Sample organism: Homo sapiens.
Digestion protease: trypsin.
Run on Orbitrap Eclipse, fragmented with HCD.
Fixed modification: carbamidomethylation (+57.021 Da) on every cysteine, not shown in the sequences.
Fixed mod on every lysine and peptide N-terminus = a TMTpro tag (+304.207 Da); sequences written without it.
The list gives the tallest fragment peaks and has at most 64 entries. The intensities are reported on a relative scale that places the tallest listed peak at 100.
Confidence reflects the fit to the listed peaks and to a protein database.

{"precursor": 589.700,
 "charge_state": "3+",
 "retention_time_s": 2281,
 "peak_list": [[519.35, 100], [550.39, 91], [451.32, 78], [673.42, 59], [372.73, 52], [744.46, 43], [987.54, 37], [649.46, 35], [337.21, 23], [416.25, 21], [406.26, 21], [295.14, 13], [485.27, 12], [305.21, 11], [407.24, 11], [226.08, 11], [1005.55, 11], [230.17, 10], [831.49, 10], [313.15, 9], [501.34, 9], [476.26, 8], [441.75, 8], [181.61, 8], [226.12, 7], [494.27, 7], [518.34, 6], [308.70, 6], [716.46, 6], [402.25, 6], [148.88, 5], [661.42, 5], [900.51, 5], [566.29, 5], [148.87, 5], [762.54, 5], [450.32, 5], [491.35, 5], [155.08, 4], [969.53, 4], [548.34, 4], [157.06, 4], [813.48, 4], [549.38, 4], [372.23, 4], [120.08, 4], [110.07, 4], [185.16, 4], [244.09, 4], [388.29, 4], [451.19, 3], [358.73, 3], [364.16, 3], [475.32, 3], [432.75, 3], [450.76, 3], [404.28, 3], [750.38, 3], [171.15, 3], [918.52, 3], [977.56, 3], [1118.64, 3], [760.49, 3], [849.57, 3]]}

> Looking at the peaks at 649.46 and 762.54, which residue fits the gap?
Delta = 113.08; match: leucine or isoleucine (L/I) (residue mass 113.08).

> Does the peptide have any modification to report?
No modifications to list.

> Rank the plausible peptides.
TLPGASSSLVVK
Confidence: 99%

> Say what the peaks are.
[(519.35, "b2"), (550.39, "y2"), (451.32, "y1"), (673.42, "b4"), (744.46, "b5"), (987.54, "b8-H2O"), (649.46, "y3"), (406.26, "b1"), (305.21, "tag ion"), (1005.55, "b8"), (831.49, "b6"), (313.15, "internal PGAS"), (501.34, "b2-H2O"), (226.12, "internal PGA"), (716.46, "a5"), (900.51, "b7-H2O"), (762.54, "y4"), (491.35, "a2"), (155.08, "internal PG"), (813.48, "b6-H2O"), (918.52, "b7"), (977.56, "a8"), (1118.64, "b9"), (849.57, "y5")]

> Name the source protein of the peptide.
CUGBP Elav-like family member 3 (CELF3, Q5SZQ8), residues 160 to 171.

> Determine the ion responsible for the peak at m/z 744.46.
The signal at m/z 744.46 is annotated b5: the first 5 residues (TLPGA), charge 1+.

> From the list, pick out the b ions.
b1, b2, b4, b5, b6, b7, b8 and b9.